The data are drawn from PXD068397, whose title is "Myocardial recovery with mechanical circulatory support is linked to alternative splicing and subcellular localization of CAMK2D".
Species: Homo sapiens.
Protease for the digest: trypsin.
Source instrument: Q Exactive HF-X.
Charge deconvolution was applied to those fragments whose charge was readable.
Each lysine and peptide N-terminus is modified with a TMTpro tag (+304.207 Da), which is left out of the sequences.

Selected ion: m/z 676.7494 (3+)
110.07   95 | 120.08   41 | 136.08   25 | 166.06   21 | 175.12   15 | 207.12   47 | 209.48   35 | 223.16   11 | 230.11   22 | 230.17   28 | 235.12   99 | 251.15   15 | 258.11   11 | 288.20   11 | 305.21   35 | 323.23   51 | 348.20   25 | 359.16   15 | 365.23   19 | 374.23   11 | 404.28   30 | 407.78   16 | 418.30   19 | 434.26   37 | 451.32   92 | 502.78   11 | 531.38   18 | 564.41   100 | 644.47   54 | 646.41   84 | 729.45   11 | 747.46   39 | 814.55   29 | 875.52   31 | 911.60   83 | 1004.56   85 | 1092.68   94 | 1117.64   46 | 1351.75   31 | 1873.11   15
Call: ELVTQQ(+0.98)LPHLLK, 0.98
Formula: C81[13C]14H160N18[15N]4O25; Error: -0.6 ppm; Matched intensity: 68%; Organism: Homo sapiens; Observed mass: 2027.226 Da; Residues the ladder does not order: L2-V3
What each peak is:
m/z 564.41: y2
m/z 235.12: int. PH
m/z 110.07: imm. H
m/z 451.32: y1
m/z 1004.56: b6
m/z 646.41: b3
m/z 911.60: y5
m/z 207.12: int. PH-28
m/z 1117.64: b7
m/z 747.46: b4
m/z 434.26: b1
m/z 305.21: tag ion
m/z 875.52: b5
m/z 1351.75: b9
m/z 814.55: y4
m/z 348.20: int. LPH
m/z 230.11: int. TQ
m/z 407.78: y4^2+
m/z 359.16: int. TQQ(+0.98)
m/z 251.15: int. HL
m/z 223.16: int. HL-28
m/z 258.11: int. QQ(+0.98)
m/z 729.45: b4-18